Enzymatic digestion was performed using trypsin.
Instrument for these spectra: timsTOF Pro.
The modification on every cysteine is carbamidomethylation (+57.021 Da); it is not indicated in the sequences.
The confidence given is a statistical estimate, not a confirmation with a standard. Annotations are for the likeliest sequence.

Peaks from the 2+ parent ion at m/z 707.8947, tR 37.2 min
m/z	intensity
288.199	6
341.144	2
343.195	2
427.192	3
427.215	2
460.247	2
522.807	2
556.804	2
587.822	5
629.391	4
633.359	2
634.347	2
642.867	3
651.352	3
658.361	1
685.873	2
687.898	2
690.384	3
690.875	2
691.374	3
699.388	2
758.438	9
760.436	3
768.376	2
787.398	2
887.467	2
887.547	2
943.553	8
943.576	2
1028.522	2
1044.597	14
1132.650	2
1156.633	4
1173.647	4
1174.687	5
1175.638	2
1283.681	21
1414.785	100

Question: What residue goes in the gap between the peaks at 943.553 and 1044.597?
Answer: Spacing 101.044 -> threonine (T), residue mass 101.048.

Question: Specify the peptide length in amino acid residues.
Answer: A total of 12 residues.

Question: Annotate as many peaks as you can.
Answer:
288.199	y2+
629.391	y5+
758.438	y6+
943.553	y8+
1044.597	y9+
522.807	y9++
1173.647	y10+
651.352	y11++
1156.633	y10-NH3+
1283.681	y11-H2O+
768.376	b7-H2O+
343.195	a3+
699.388	precursor-NH3++
1414.785	precursor+

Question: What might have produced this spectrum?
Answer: LQETGKEVLELR, probability 99%